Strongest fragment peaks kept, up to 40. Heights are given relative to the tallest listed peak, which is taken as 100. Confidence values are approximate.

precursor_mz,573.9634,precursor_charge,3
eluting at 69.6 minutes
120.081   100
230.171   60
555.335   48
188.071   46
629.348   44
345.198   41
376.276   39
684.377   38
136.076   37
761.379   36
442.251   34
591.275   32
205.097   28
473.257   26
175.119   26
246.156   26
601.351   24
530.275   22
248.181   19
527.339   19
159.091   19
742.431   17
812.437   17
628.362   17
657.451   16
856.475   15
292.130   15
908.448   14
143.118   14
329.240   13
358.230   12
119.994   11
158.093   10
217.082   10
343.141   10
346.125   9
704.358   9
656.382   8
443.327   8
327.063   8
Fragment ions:
120.08  Imm-F
158.09  y_1-NH3
175.12  y_1
205.10  FG internal
217.08  SE internal
230.17  whole tag
246.16  y_2
345.20  b_1
346.13  SEE internal
442.25  b_2
527.34  a_3
555.34  b_3
591.28  y_5
656.38  a_4
684.38  b_4
704.36  y_6
761.38  y_7
812.44  b_5
908.45  y_8
Putative IDs: {"[+229.1629]-DPLEQFGISEEAR": "confident"}
Mods: a TMT 6/10/11-plex tag on the N-terminus
Precursor error: +0.3 ppm
Bond coverage: 10 of 12
Protein: Pleckstrin homology domain-containing family J member 1 (PLEKHJ1, Q9NW61)
Species: Homo sapiens
Neutral mass: 1718.868 Da

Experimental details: The sample material stems from Homo sapiens. Experimental condition: strain: HEK293; material: cell lysate; treatment: anti-myc co-immunoprecipitation (PMP22 bait); extract: anti-myc immunoprecipitate; method: TMT 6-plex, MudPIT LC-MS/MS. Proteolysis: trypsin. Fragmented by HCD.